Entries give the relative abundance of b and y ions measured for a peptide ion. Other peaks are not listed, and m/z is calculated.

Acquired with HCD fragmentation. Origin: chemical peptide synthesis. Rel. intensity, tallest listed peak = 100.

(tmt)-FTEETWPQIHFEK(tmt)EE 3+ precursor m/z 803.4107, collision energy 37
1385.726 <9%> <y9>
1361.694 <6%> <b9>
1288.673 <4%> <y8>
1248.610 <15%> <b8>
1160.615 <12%> <y7>
1047.531 <48%> <y6>
1023.498 <52%> <b6>
910.472 <78%> <y5>
887.936 <2%> <b12 2+>
837.419 <100%> <b5>
823.414 <1%> <b11 2+>
786.406 <2%> <y10 2+>
763.404 <52%> <y4>
749.880 <7%> <b10 2+>
736.371 <53%> <b4>
693.367 <27%> <y9 2+>
644.840 <1%> <y8 2+>
634.361 <38%> <y3>
607.329 <23%> <b3>
580.811 <7%> <y7 2+>
524.269 <46%> <y6 2+>
478.286 <9%> <b2>
455.740 <1%> <y5 2+>
377.239 <14%> <b1>

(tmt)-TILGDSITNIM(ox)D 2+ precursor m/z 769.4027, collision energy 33
1257.725 <19%> <b10>
1144.641 <59%> <b9>
1030.598 <29%> <b8>
929.551 <44%> <b7>
816.466 <75%> <b6>
729.434 <53%> <b5>
614.407 <8%> <b4>
609.255 <4%> <y5>
557.386 <28%> <b3>
444.302 <42%> <b2>
394.164 <22%> <y3>
331.218 <12%> <b1>
281.080 <100%> <y2>

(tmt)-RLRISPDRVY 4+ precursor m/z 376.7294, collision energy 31
849.446 <12%> <y7>
736.362 <26%> <y6>
649.330 <100%> <y5>
559.819 <21%> <y9 2+>
552.278 <88%> <y4>
534.330 <82%> <b7 2+>
437.251 <56%> <y3>
408.589 <9%> <b8 3+>
356.556 <94%> <b7 3+>
328.232 <12%> <b3 2+>
325.169 <18%> <y5 2+>
285.862 <12%> <b5 3+>
281.150 <9%> <y2>
256.852 <6%> <b4 3+>
219.157 <12%> <b3 3+>
193.639 <12%> <b1 2+>
182.081 <59%> <y1>

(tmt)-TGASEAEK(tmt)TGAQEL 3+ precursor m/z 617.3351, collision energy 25
875.431 <1%> <b7>
859.952 <2%> <b13 2+>
795.430 <9%> <b12 2+>
731.401 <8%> <b11 2+>
695.883 <4%> <b10 2+>
675.351 <2%> <b5>
667.372 <6%> <b9 2+>
618.309 <3%> <y6>
616.848 <100%> <b8 2+>
261.145 <1%> <y2>
132.102 <1%> <y1>

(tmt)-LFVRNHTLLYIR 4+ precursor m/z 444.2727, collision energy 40
1029.584 <1%> <y8>
996.594 <1%> <b6>
915.541 <3%> <y7>
859.535 <11%> <b5>
778.482 <5%> <y6>
745.492 <5%> <b4>
677.434 <29%> <y5>
662.409 <2%> <b9 2+>
605.867 <5%> <b8 2+>
589.391 <20%> <b3>
564.350 <96%> <y4>
549.325 <6%> <b7 2+>
498.801 <58%> <b6 2+>
496.296 <2%> <b10 3+>
490.323 <35%> <b2>
451.266 <100%> <y3>
430.271 <95%> <b5 2+>
373.250 <67%> <b4 2+>
366.552 <4%> <b7 3+>
343.254 <40%> <b1>
332.870 <8%> <b6 3+>
288.203 <36%> <y2>
175.119 <89%> <y1>

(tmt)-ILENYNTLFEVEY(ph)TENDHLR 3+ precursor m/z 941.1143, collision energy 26
1631.674 <62%> <y12>
1484.605 <51%> <y11>
1466.773 <29%> <b10>
1355.563 <67%> <y10>
1337.730 <33%> <b9>
1256.494 <96%> <y9>
1190.662 <93%> <b8>
1127.452 <71%> <y8>
1077.578 <100%> <b7>
976.530 <40%> <b6>
884.422 <69%> <y7>
862.487 <47%> <b5>
816.341 <62%> <y12 2+>
783.374 <33%> <y6>
742.806 <29%> <y11 2+>
699.424 <24%> <b4>
678.285 <89%> <y10 2+>
654.332 <24%> <y5>
585.381 <24%> <b3>
564.229 <22%> <y8 2+>
540.289 <31%> <y4>
425.262 <51%> <y3>
288.203 <24%> <y2>
175.119 <33%> <y1>

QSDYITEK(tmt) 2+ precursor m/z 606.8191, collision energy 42
997.540 <6%> <y6>
882.513 <9%> <y5>
719.450 <25%> <y4>
606.366 <100%> <y3>
505.318 <33%> <y2>
494.188 <2%> <b4>
376.276 <54%> <y1>
331.125 <19%> <b3>
216.098 <12%> <b2>

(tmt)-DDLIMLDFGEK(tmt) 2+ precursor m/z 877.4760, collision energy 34
1409.755 <3%> <y10>
1378.676 <3%> <b10>
1294.728 <8%> <y9>
1249.634 <2%> <b9>
1192.612 <3%> <b8>
1181.644 <9%> <y8>
1068.560 <22%> <y7>
1045.544 <33%> <b7>
937.519 <18%> <y6>
930.517 <13%> <b6>
824.435 <25%> <y5>
817.433 <31%> <b5>
709.408 <67%> <y4>
686.392 <54%> <b4>
573.308 <58%> <b3>
562.340 <25%> <y3>
505.318 <10%> <y2>
460.224 <100%> <b2>
376.276 <46%> <y1>
345.197 <27%> <b1>

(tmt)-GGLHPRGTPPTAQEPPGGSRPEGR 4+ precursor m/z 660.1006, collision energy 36
1009.517 <7%> <y10>
912.465 <7%> <y9>
895.943 <7%> <y18 2+>
863.465 <7%> <b15 2+>
816.908 <10%> <y16 2+>
814.939 <52%> <b14 2+>
802.754 <17%> <b22 3+>
768.382 <3%> <y15 2+>
750.418 <24%> <b13 2+>
727.389 <3%> <b20 3+>
686.388 <14%> <b12 2+>
682.016 <3%> <y20 3+>
650.870 <10%> <b11 2+>
594.356 <10%> <b4>
505.262 <100%> <y10 2+>
503.293 <3%> <b8 2+>
458.236 <7%> <y4>
457.297 <3%> <b3>
456.736 <3%> <y9 2+>
424.259 <7%> <b6 2+>
232.140 <17%> <y2>
175.119 <3%> <y1>

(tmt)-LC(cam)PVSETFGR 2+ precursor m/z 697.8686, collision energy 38
1220.618 <11%> <b9>
1163.597 <3%> <b8>
1052.483 <41%> <y9>
1016.528 <15%> <b7>
915.481 <23%> <b6>
892.452 <56%> <y8>
795.400 <6%> <y7>
786.438 <15%> <b5>
699.406 <35%> <b4>
696.331 <18%> <y6>
609.299 <6%> <y5>
600.338 <5%> <b3>
526.745 <2%> <y9 2+>
503.285 <86%> <b2>
480.257 <49%> <y4>
446.730 <2%> <y8 2+>
379.209 <13%> <y3>
343.254 <100%> <b1>
232.140 <12%> <y2>
175.119 <50%> <y1>

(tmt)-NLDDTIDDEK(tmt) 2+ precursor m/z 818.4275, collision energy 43
1131.537 <7%> <b8>
1016.510 <10%> <b7>
949.504 <8%> <y6>
901.483 <3%> <b6>
848.456 <4%> <y5>
788.399 <15%> <b5>
735.372 <12%> <y4>
687.351 <64%> <b4>
620.345 <33%> <y3>
572.324 <47%> <b3>
505.318 <65%> <y2>
457.297 <19%> <b2>
376.276 <49%> <y1>
344.213 <100%> <b1>

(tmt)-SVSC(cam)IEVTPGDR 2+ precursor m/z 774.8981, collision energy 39
1374.677 <8%> <b11>
1232.594 <10%> <y11>
1133.526 <20%> <y10>
1105.576 <15%> <b8>
1046.494 <6%> <y9>
1004.528 <22%> <b7>
905.460 <60%> <b6>
886.463 <7%> <y8>
776.417 <28%> <b5>
773.379 <11%> <y7>
663.333 <44%> <b4>
644.336 <28%> <y6>
545.268 <13%> <y5>
503.303 <19%> <b3>
444.220 <49%> <y4>
416.271 <30%> <b2>
317.202 <62%> <b1>
290.146 <4%> <y2>
175.119 <100%> <y1>